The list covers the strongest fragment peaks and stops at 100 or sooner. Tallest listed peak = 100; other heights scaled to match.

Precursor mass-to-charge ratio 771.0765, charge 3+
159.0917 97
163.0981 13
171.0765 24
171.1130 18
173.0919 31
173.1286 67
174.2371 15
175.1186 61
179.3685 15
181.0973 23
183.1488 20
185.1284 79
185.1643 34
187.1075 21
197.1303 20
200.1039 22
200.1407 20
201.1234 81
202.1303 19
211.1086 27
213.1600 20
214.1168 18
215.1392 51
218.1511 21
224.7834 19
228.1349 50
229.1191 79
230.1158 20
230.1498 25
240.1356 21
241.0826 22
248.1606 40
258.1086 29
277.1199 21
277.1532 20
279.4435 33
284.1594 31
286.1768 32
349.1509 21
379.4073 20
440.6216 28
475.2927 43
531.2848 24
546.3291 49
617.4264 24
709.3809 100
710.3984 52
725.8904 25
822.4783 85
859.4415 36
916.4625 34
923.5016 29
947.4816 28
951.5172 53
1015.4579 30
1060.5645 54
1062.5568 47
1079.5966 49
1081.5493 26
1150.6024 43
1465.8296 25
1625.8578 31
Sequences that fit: {"ALTSGEKPYITAQELYANLTK": 0.99}
PTMs: none
Elemental formula: C104H167N25O34
Share of listed intensity explained: 33%
Bond coverage: 11 of 20
Source protein: Spectrin alpha chain (RRG08_019058, A0AAE1A5N0)
Protein positions: 2395-2415
Organism: Elysia crispata
Observed mass: 2310.208 Da
Peak identities: 248.1606 is y2, 475.2927 is y4, 546.3291 is y5, 709.3809 is y6, 822.4783 is y7, 951.5172 is y8, 1150.6024 is y10, 185.1284 is b2, 286.1768 is b3, 947.4816 is b9, 1060.5645 is b10, 230.1498 is y2-H2O, 1062.5568 is y9-NH3, 531.2848 is y9-H2O++, 349.1509 is YAN internal

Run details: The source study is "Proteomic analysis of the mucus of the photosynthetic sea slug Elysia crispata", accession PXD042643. Source organism: Elysia crispata. Recorded for this sample: material: mucus; time: adult. Proteins were cut into peptides with trypsin. Instrument = Q Exactive; fragmentation = HCD.